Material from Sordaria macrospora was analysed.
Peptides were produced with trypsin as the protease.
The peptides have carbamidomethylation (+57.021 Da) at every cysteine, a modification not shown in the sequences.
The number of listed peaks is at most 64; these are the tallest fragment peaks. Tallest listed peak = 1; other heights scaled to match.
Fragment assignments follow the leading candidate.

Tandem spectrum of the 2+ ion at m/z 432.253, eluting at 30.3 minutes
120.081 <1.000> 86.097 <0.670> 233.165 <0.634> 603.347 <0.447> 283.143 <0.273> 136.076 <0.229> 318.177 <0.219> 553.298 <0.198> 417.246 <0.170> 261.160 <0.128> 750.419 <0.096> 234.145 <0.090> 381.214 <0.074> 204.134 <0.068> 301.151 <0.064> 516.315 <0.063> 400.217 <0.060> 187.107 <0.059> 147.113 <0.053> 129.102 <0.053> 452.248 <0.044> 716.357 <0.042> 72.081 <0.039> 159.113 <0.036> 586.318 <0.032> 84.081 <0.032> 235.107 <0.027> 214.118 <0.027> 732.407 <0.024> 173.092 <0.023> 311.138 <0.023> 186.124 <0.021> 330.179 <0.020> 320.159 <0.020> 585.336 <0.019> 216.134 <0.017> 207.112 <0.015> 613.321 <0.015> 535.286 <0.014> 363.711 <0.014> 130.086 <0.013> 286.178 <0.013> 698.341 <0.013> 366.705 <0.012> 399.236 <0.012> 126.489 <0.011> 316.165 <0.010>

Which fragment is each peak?
147.11,y1
204.13,y2
318.18,y3
417.25,y4
516.32,y5
603.35,y6
750.42,y7
261.16,b2
129.10,y1-H2O
130.09,y1-NH3
186.12,y2-H2O
187.11,y2-NH3
301.15,y3-NH3
399.24,y4-H2O
400.22,y4-NH3
585.34,y6-H2O
586.32,y6-NH3
732.41,y7-H2O
366.71,y7-H2O++
330.18,b3-H2O
233.17,a2
207.11,int. FS-CO
214.12,int. VN
235.11,int. FS
286.18,int. SVV
72.08,Imm-V
84.08,Imm-K-NH3
86.10,Imm-L/I
120.08,Imm-F

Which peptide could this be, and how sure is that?
  LFSVVNGK	firm, 99%
Likely also present: FYTAFSK (2+), giving y2 234.15, b2 311.14, y3 381.21, y4 452.25, y5 553.30, y6 716.36